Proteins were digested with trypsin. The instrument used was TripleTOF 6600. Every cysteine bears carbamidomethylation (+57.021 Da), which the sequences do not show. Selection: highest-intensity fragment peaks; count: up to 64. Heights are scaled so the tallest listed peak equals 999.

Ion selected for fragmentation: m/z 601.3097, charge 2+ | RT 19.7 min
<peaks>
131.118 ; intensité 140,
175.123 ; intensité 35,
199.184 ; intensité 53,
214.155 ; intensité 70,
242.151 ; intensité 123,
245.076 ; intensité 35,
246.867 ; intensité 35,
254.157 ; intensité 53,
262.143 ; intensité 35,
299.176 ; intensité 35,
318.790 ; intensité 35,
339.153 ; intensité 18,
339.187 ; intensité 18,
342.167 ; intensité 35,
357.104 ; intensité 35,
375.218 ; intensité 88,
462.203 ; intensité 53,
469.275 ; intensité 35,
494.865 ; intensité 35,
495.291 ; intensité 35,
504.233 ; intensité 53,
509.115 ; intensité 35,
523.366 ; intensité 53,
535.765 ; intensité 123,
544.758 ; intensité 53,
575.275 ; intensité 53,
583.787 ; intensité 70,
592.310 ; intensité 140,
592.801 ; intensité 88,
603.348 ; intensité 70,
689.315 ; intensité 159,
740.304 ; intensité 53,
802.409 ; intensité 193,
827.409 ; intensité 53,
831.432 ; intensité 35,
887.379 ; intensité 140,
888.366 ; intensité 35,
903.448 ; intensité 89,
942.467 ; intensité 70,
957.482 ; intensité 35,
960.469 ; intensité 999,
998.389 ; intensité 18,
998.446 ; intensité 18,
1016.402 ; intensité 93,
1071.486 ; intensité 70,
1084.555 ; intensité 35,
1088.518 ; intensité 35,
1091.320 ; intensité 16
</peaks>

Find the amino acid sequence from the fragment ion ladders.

Converting the precursor at m/z 601.3097 (2+) to neutral mass gives 1200.605 Da.

The y ladder begins at 19.018 (water plus a proton) and is read from the C-terminus:
y? 504.233: +485.215 = a gap that this step does not resolve
y? 575.275: +71.042 = A
y? 689.315: +114.040 = N
y? 802.409: +113.094 = L/I
y? 903.448: +101.039 = T
y? 960.469: +57.021 = G
y? 1088.518: +128.049 = Q
Difference between MH+ and the last y ion: 113.09 = L/I

b series | from N-terminus | start H+ (1.007):
b2 242.151: +241.144 = tentatively L/I + Q, order unknown
b3 299.176: +57.025 = G

These singly charged ions give only part of the sequence: LQGTLNA<485.215>. Leu and Ile weigh the same, so both are written L.

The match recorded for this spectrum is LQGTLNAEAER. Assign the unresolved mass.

485.215: EAER, 485.223 by calculation
Its calculated mass is 1200.610 Da, and the precursor gives 1200.605.

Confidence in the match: 0.99
Peak labels: a2 at 214.155, b2 at 242.151, b3 at 299.176, b5-H2O at 495.291, y4 at 504.233, y10-H2O++ at 535.765, y10++ at 544.758, y5 at 575.275, parent-H2O++ at 592.310, parent-NH3++ at 592.801, y6 at 689.315, y7 at 802.409, b8 at 827.409, y8 at 903.448, y9-H2O at 942.467, y9 at 960.469, y10-NH3 at 1071.486, y10 at 1088.518